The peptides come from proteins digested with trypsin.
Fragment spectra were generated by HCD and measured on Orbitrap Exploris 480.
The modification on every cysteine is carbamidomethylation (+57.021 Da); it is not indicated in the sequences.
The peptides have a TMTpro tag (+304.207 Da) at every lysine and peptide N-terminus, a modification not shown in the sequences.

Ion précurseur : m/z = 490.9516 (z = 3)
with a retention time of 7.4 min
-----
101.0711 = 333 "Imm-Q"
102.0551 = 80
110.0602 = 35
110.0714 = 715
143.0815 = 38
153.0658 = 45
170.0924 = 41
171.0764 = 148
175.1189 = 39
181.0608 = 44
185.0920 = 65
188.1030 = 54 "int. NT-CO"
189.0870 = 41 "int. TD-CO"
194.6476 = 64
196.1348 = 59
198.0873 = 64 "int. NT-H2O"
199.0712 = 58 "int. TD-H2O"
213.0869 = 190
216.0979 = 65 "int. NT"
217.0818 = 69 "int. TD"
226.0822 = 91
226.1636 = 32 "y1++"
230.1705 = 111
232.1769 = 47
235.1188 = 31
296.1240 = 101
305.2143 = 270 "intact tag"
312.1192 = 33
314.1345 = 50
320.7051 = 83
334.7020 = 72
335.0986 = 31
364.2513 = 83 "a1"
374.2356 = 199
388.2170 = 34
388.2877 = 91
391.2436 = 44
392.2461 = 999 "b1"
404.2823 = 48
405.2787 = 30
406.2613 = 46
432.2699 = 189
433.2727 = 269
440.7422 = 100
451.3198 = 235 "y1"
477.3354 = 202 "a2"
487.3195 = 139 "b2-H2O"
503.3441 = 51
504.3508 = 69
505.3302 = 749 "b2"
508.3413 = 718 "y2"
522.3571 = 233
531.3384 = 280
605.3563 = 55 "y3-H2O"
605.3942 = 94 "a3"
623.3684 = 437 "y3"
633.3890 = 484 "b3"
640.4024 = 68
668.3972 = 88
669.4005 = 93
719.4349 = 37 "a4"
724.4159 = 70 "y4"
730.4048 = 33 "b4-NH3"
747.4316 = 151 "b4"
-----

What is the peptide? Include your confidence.
#1 SLQNTDGK [99%]

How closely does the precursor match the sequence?
The theoretical m/z is 490.9518, which gives an error of -0.4 ppm.

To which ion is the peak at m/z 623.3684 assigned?
The peak at m/z 623.3684 is y3: the last 3 residues (DGK), charge 1+.

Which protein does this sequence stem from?
BAG family molecular chaperone regulator 2 (Bag2, Q91YN9), residues 201 to 208.